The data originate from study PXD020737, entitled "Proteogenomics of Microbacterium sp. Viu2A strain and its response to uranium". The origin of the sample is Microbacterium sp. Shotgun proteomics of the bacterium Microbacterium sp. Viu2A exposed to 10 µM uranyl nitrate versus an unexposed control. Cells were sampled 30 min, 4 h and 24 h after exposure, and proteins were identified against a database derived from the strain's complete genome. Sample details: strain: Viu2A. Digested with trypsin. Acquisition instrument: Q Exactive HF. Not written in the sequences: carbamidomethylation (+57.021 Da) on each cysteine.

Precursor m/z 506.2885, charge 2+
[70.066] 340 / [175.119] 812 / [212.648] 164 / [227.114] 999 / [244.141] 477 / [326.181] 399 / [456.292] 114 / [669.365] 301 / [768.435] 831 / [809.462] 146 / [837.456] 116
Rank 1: SRPNTLPAR
Estimated confidence: 0.99
Other possibilities: n/a
Backbone bonds with an ion: 4 of 8; From protein: Cytochrome c oxidase subunit 1 (ctaD1, A0A4Y4B317); Order not shown by the fragments: S1-R2, P3-T5, P7-A8
Fragment assignments:
Imm-P 70.066
y1 175.119
b2-17 227.114
b2 244.141
y3-17 326.181
y4 456.292
b6 669.365
y7 768.435
a8 809.462
b8 837.456